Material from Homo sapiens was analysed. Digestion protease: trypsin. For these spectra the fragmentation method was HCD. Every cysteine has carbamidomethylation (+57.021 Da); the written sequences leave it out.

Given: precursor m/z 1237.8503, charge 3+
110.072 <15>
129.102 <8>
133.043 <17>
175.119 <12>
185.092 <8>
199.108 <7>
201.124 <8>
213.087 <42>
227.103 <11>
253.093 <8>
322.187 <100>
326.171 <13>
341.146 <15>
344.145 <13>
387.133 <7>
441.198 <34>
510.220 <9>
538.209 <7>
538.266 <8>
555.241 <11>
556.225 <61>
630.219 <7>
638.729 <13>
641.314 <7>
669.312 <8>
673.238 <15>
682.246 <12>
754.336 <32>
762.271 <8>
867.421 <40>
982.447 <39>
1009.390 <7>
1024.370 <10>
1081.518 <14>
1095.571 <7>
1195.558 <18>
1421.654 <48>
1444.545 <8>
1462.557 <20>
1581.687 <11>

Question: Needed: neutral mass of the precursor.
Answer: The m/z less the proton mass (1.00728), all multiplied by 3, is 3710.529 Da.

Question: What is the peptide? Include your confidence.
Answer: GDACKDDFDHDSVPDIDDICPENVDISETDFR
Confidence: firm, 99%

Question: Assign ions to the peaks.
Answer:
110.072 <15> immonium H
129.102 <8> n/a
133.043 <17> immonium C(cam)
175.119 <12> y1
185.092 <8> int PD-CO
199.108 <7> int PE-CO
201.124 <8> int IS
213.087 <42> int PD
227.103 <11> int PE
253.093 <8> int DH
322.187 <100> y2
326.171 <13> int PDI
341.146 <15> int PEN
344.145 <13> int DID
387.133 <7> int CPE
441.198 <34> int PDID
510.220 <9> n/a
538.209 <7> n/a
538.266 <8> y4
555.241 <11> int PENVD
556.225 <61> int PDIDD
630.219 <7> b6-NH3
638.729 <13> b11++
641.314 <7> n/a
669.312 <8> int PDIDDI
673.238 <15> b12-H2O++
682.246 <12> b12++
754.336 <32> y6
762.271 <8> b7
867.421 <40> y7
982.447 <39> y8
1009.390 <7> b18++
1024.370 <10> b9
1081.518 <14> y9
1095.571 <7> n/a
1195.558 <18> y10
1421.654 <48> y12
1444.545 <8> b13-H2O
1462.557 <20> b13
1581.687 <11> y13

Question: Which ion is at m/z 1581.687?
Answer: The annotation at m/z 1581.687 is y13, which stands for the last 13 residues (CPENVDISETDFR), charge 1+.